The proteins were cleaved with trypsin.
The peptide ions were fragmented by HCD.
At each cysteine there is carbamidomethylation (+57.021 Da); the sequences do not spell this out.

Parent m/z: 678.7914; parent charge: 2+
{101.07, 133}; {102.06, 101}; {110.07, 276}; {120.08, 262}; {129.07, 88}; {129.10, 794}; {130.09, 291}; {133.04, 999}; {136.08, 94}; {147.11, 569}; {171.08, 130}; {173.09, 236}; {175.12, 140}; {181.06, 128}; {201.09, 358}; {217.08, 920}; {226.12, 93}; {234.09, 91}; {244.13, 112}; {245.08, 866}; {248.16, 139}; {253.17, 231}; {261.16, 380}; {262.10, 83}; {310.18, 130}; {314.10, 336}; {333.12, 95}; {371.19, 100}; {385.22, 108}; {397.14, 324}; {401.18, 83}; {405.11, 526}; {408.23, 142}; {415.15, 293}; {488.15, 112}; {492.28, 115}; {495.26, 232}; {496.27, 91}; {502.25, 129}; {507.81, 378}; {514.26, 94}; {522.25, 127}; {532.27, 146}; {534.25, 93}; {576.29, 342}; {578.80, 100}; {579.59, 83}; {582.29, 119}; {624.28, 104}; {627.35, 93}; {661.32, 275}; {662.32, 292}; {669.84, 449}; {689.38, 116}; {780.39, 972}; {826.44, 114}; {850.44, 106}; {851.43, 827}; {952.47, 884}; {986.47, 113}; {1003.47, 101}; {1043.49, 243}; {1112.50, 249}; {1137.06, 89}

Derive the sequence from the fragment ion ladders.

The precursor at m/z 678.7914, charge 2+, has a neutral mass of 1355.568 Da.

y fragments, read from the C-terminus, starting with one water and one proton (19.018):
y1 147.11: +128.09 = K
y2 261.16: +114.05 = N
y3 408.23: +147.07 = F
y4 495.26: +87.03 = S
y5 582.29: +87.03 = S
y7 780.39: +198.10 = a mass that would fit P + T
y8 851.43: +71.04 = A
y9 952.47: +101.04 = T
y10 1112.50: +160.03 = C(+57.02)
Final y -> MH+: 244.08 = a mass that would fit D + E, or M(+15.99) + P

b ions in order from the N-terminus, measured from a proton (1.007):
b2 245.08: +244.07 = a mass that would fit D + E, or M(+15.99) + P
b3 405.11: +160.03 = C(+57.02)

Combined: (244.07 Da)CTA(198.10 Da)SSFNK. These steps give only the mass of each gap.

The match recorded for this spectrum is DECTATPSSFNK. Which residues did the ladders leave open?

244.07 = DE (calculated 244.070)
198.10 = TP (calculated 198.100)
The peptide's calculated mass is 1355.566 Da.

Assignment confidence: 99%
Peak assignments: 133.04 [imm C(cam)], 780.39 [y7], 217.08 [a2], 952.47 [y9], 245.08 [b2], 851.43 [y8], 129.10 [y1-H2O], 147.11 [y1], 405.11 [b3], 261.16 [y2], 662.32 [y6-NH3], 130.09 [y1-NH3], 661.32 [y6-H2O], 120.08 [imm F], 1112.50 [y10], 173.09 [int TA], 495.26 [y4], 408.23 [y3], 582.29 [y5], 244.13 [y2-NH3], 488.15 [b4-H2O], 102.06 [imm E], 371.19 [int TATP], 333.12 [int CTA]